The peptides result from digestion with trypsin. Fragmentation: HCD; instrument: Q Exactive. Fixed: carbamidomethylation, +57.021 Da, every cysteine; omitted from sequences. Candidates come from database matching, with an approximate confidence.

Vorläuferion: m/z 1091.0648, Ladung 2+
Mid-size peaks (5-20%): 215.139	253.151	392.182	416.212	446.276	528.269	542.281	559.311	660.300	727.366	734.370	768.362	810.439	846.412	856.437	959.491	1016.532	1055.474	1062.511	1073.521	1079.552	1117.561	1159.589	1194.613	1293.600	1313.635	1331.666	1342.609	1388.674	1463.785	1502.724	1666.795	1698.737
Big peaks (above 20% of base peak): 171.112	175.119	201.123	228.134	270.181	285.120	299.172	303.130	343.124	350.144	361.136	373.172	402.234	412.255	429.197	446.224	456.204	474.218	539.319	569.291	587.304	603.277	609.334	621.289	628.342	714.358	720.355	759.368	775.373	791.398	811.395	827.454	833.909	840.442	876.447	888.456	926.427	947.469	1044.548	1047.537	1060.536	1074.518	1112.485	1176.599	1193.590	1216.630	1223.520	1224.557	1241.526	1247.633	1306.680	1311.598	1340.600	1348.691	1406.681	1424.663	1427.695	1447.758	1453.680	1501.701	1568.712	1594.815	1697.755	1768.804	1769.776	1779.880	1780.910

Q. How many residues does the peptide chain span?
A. Number of residues: 22.

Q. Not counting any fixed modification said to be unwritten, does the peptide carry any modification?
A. Modifications to report: none.

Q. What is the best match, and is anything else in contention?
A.
* ISGDTIFVTAPHDPTGGIIGVN [99%]

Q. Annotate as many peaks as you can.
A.
y(12)	1176.599
y(14)	1348.691
b(5)-H2O	456.204
b(5)	474.218
y(16)	1594.815
y(9)	827.454
y(4)	402.234
y(15)	1447.758
y(13)	1247.633
b(6)	587.304
b(4)	373.172
b(2)	201.123
b(6)-H2O	569.291
internal SGDT	361.136
internal PTGGII	539.319
b(18)	1779.880
a(5)	446.224
internal PHD	350.144
internal IGV	270.181
b(17) 2+	833.909
internal GGI	228.134
y(12)-NH3	1159.589
a(6)	559.311
y(11)	1079.552
y(9)-NH3	810.439
b(7)	734.370
y(14)-NH3	1331.666
b(17)	1666.795
y(11)-NH3	1062.511

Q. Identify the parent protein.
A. Clathrin heavy chain (NEMVEDRAFT_v1g163153, A7RVC0), residues 298 to 319.

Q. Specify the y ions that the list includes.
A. y4, y9, y11, y12, y13, y14, y15 and y16.

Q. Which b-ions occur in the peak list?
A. b2, b4, b5, b6, b7, b17 and b18.

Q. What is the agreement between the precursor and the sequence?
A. Taking 1091.0630 as the calculated m/z, the error equals +1.7 ppm.